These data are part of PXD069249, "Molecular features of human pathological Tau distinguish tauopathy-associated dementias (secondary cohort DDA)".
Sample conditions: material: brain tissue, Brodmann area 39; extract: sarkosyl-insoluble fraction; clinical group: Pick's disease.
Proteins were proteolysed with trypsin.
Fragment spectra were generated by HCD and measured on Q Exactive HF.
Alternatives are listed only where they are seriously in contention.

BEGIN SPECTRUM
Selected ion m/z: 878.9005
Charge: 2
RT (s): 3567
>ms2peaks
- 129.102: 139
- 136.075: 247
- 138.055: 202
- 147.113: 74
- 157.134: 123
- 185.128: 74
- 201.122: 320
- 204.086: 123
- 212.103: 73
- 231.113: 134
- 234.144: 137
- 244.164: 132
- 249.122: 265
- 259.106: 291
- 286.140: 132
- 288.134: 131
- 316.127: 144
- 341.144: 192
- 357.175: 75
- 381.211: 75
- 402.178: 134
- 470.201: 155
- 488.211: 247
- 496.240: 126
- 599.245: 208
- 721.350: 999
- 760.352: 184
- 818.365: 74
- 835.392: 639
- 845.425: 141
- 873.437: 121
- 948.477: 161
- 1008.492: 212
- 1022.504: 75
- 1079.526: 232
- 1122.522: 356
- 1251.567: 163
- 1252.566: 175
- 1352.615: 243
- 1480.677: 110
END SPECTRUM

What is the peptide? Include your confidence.
#1 EFGATEC[Propionamide]INPQDFSK	0.99

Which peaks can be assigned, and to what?
y1-H2O+ = 129.102 | y1+ = 147.113 | int NP = 212.103 | y2+ = 234.144 | a2+ = 249.122 | b2-H2O+ = 259.106 | b3-H2O+ = 316.127 | int PQD = 341.144 | y3+ = 381.211 | int C[Propionamide]IN = 402.178 | b5-H2O+ = 488.211 | y4+ = 496.240 | y6+ = 721.350 | y7-NH3+ = 818.365 | y7+ = 835.392 | y8+ = 948.477 | y9+ = 1122.522 | y10+ = 1251.567 | y10+ iso1 = 1252.566 | y11+ = 1352.615 | y13+ = 1480.677

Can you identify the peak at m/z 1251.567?
Assignment for m/z 1251.567: y10+, i.e. the last 10 residues (ECINPQDFSK), charge 1+.

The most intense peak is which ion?
The ion at m/z 721.350 is y6+, corresponding to the last 6 residues (PQDFSK), charge 1+.

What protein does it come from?
Alcohol dehydrogenase class-3 (ADH5, P11766), residues 234 to 248.